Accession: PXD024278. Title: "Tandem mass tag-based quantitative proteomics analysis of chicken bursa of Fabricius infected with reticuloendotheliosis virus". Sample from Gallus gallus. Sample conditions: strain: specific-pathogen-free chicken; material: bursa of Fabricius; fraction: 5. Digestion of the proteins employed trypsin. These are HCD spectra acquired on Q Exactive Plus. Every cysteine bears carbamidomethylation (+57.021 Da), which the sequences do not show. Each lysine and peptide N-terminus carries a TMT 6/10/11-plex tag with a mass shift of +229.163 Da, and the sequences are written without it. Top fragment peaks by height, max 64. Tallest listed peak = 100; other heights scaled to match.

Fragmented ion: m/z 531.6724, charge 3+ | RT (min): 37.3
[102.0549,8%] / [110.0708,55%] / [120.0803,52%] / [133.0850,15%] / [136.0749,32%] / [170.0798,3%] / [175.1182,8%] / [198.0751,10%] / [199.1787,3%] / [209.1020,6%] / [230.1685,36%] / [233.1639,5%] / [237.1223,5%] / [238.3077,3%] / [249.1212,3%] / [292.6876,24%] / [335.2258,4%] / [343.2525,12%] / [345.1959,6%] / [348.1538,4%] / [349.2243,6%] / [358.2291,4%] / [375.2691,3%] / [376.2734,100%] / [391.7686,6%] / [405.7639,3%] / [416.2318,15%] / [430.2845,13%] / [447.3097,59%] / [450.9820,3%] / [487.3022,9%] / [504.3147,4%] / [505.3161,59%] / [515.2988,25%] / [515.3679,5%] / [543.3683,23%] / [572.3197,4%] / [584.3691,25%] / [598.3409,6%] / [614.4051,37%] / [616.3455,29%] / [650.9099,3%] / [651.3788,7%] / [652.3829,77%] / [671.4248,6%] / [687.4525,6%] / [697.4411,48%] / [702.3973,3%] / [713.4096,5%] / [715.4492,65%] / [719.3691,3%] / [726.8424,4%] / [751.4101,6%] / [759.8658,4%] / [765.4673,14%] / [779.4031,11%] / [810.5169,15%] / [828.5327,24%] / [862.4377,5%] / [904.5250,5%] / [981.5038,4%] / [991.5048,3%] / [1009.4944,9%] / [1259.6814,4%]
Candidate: ISLATLLFEK (confidence 99%)
Molecular formula: C70[13C]8H131N13[15N]2O19
Bond coverage: 9 of 9
Taxon: Gallus gallus
Assignments: 376.2734 [y1]; 505.3161 [y2]; 652.3829 [y3]; 765.4673 [y4]; 343.2525 [b1]; 430.2845 [b2]; 543.3683 [b3]; 614.4051 [b4]; 715.4492 [b5]; 828.5327 [b6]; 487.3022 [y2-H2O]; 697.4411 [b5-H2O]; 810.5169 [b6-H2O]; 515.3679 [a3]; 687.4525 [a5]; 102.0549 [imm(E)]; 120.0803 [imm(F)]; 230.1685 [intact tag]
Probable second peptide in the scan: DAVTYTEHAK (3+, m/z 531.63): 416.2318 [b2]; 447.3097 [y2]; 515.2988 [b3]; 584.3691 [y3]; 616.3455 [b4]; 713.4096 [y4]; 1009.4944 [b7]